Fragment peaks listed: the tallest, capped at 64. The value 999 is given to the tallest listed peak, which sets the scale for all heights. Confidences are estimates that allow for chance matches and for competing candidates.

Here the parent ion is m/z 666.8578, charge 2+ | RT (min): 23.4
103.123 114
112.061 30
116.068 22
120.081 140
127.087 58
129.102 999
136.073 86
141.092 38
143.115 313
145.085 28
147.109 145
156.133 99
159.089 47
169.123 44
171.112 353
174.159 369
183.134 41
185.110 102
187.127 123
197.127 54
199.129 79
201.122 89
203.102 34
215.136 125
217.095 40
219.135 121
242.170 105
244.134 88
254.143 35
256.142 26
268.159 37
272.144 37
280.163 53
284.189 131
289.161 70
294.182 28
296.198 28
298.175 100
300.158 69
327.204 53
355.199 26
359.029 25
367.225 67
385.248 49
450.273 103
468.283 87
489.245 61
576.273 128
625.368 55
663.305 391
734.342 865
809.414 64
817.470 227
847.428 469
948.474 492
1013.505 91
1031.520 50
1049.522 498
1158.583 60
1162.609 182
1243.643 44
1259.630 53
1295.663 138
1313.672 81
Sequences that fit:
1. AVLTTIASSAENR (99%)
Bond coverage: 9 of 12
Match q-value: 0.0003
Precursor neutral mass: 1331.701 Da
Order not fixed by the main ion series: A1-V2, A10-E11, N12-R13
Ions assigned: 171.112 b2, 203.102 int. TT, 289.161 y2, 385.248 b4, 468.283 b5-H2O, 489.245 y4, 576.273 y5, 663.305 y6, 734.342 y7, 847.428 y8, 948.474 y9, 1031.520 y10-H2O, 1049.522 y10, 1162.609 y11

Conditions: Proteins were proteolysed with trypsin.